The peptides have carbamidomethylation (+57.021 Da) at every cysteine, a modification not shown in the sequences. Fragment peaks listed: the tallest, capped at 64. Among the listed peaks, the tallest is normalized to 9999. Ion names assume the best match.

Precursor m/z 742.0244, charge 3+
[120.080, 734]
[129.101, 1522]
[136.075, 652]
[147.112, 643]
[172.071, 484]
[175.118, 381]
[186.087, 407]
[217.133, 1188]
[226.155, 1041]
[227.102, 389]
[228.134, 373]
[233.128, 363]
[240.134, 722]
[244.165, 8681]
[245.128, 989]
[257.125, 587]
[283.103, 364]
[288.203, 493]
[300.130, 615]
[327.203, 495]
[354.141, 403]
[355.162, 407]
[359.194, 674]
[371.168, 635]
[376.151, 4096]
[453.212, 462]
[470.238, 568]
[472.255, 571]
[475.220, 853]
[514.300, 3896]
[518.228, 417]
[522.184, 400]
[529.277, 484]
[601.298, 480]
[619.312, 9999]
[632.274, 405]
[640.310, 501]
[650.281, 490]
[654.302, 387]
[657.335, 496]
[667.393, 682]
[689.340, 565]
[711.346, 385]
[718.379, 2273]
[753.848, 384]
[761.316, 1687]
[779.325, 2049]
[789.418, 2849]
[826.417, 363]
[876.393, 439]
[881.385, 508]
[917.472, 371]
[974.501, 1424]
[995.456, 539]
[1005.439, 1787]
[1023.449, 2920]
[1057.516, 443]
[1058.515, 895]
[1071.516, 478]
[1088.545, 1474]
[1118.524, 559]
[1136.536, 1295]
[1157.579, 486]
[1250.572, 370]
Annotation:
m/z 120.08: imm. F
m/z 129.10: y1-H2O
m/z 136.08: imm. Y
m/z 147.11: y1
m/z 172.07: NG internal
m/z 186.09: GQ internal
m/z 217.13: PF-CO internal
m/z 226.16: y2-H2O
m/z 227.10: EP internal
m/z 228.13: IN internal
m/z 240.13: b2-H2O
m/z 244.17: y2
m/z 245.13: PF internal
m/z 257.13: GQA internal
m/z 300.13: NGQ internal
m/z 355.16: b3-H2O
m/z 359.19: y3
m/z 371.17: NGQA internal
m/z 376.15: PYD internal
m/z 472.26: PFIN internal
m/z 475.22: VPYD internal
m/z 518.23: b4-H2O
m/z 529.28: PFING internal
m/z 601.30: y5-H2O
m/z 619.31: y5
m/z 632.27: b6-H2O
m/z 650.28: b6
m/z 654.30: b12 2+
m/z 657.34: PFINGQ internal
m/z 718.38: y6
m/z 753.85: b14 2+
m/z 761.32: b7-H2O
m/z 779.33: b7
m/z 789.42: y7
m/z 917.47: y8
m/z 974.50: y9
m/z 995.46: a9
m/z 1005.44: b9-H2O
m/z 1023.45: b9
m/z 1071.52: y10-NH3
m/z 1088.55: y10
m/z 1118.52: b10-H2O
m/z 1136.54: b10
m/z 1250.57: b11
Likeliest peptide: EKDYGGEPFINGQAVPYDPK - 0.99
Formula: C101H146N24O33
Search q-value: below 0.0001

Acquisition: The sample was prepared from Lathyrus oleraceus. Digest: trypsin. The spectra were recorded on Orbitrap Eclipse.